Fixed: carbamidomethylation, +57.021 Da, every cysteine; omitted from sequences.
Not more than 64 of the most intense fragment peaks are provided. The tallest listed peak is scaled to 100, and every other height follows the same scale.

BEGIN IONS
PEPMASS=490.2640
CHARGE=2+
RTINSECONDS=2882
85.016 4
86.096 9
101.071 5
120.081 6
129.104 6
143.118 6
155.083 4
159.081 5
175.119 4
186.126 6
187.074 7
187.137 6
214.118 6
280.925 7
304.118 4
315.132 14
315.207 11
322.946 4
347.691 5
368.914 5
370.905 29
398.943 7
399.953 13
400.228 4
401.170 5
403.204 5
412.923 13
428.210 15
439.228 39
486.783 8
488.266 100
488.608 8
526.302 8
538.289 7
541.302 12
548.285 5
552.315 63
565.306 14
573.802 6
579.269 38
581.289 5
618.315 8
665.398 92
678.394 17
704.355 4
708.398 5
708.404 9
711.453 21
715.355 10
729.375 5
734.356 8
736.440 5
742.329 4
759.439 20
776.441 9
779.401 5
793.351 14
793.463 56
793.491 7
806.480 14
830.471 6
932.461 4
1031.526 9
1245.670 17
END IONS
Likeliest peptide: DAQLIYTR
Estimated probability: 0.99
Calculated monoisotopic mass: 978.5134 Da | Intensity explained: 38% | Bonds covered: 6 of 7 | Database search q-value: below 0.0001 | Protein match: Ribonuclease R (rnr, Q3KIY0) | Position in protein: 69-76 | Species: Pseudomonas fluorescens | Neutral mass: 978.513 Da | Order not fixed by the main ion series: D1-A2
Fragment ions:
mz,ion
175.12,y1
439.23,y3
552.32,y4
665.40,y5
793.46,y6
187.07,b2
315.13,b3
428.21,b4
541.30,b5
704.36,b6
776.44,y6-NH3
86.10,immonium L/I
101.07,immonium Q

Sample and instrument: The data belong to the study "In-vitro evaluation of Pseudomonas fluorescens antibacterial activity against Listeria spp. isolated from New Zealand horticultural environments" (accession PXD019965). This sample is of Pseudomonas fluorescens origin. Recorded for this sample: material: cells; medium: BHI broth; time: 24 h growth; extract: whole-cell lysate, tryptic digest. Proteins were cut into peptides with trypsin. Instrument of acquisition: TripleTOF 6600.